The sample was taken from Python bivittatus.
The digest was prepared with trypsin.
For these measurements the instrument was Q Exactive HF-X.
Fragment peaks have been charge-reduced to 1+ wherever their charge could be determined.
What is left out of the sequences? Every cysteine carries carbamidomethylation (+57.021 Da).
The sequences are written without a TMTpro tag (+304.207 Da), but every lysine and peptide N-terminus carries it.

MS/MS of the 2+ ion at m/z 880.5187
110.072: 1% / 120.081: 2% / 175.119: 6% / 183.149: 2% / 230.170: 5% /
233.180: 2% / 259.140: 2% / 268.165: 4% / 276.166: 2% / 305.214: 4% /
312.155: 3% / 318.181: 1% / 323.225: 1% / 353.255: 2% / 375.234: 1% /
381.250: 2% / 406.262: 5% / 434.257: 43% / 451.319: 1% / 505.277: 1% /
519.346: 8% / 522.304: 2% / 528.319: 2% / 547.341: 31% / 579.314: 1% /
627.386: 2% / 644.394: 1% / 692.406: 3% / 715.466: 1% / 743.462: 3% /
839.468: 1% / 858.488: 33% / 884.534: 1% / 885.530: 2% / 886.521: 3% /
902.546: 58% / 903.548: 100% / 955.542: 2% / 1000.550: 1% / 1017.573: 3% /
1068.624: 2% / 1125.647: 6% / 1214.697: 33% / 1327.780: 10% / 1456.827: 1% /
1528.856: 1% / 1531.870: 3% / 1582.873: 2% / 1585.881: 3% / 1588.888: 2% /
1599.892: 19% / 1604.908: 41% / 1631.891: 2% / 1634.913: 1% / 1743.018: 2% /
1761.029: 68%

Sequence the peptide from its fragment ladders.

The precursor sits at m/z 880.5187 with charge 2+, so the neutral mass is 1759.023 Da.

y series, C-terminal end first, starting from the mass of water plus a proton (19.018):
y1 175.119: +156.101 = R
y2 276.166: +101.047 = T
y3 375.234: +99.068 = V
y4 522.304: +147.070 = F
y6 692.406: +170.102 = possibly A + V, or G + L/I
y8 902.546: +210.140 = possibly L/I + P
y9 1017.573: +115.027 = D
Step from the final y ion to the whole peptide (MH+): 742.46 = a gap that this step does not resolve

With a proton (1.007) as the starting point, the b ladder from the N-terminus reads:
b1 434.257: +433.250 = E with the terminal +304.21
b2 547.341: +113.084 = L/I
b3 644.394: +97.053 = P
b4 743.462: +99.068 = V
b5 858.488: +115.026 = D
b6 955.542: +97.054 = P
b7 1068.624: +113.082 = L/I
b8 1125.647: +57.023 = G

Between the cleavages of b 1125.647 and y 522.304, by the precursor mass: 113.09 = L/I

Assigned peptide EIPVDPIGIFVTR, theoretical mass 1759.020 Da. Telling L from I takes more than these masses.

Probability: 99%
Identified fragments:
| m/z | ion |
|---|---|
| 902.546 | y8 |
| 434.257 | b1 |
| 858.488 | b5 |
| 547.341 | b2 |
| 519.346 | a2 |
| 175.119 | y1 |
| 1125.647 | b8 |
| 406.262 | a1 |
| 268.165 | int PIG |
| 305.214 | cleaved tag |
| 743.462 | b4 |
| 1017.573 | y9 |
| 692.406 | y6 |
| 312.155 | int PVD |
| 955.542 | b6 |
| 528.319 | int PIGIF |
| 259.140 | y2-NH3 |
| 381.250 | int PIGI |
| 522.304 | y4 |
| 1068.624 | b7 |
| 627.386 | int PIGIFV |
| 120.081 | F immonium |
| 276.166 | y2 |
| 884.534 | y8-H2O |
| 318.181 | int GIF |
| 505.277 | y4-NH3 |
| 1000.550 | y9-NH3 |
| 579.314 | int PVDPIG |
| 644.394 | b3 |
| 715.466 | a4 |
| 375.234 | y3 |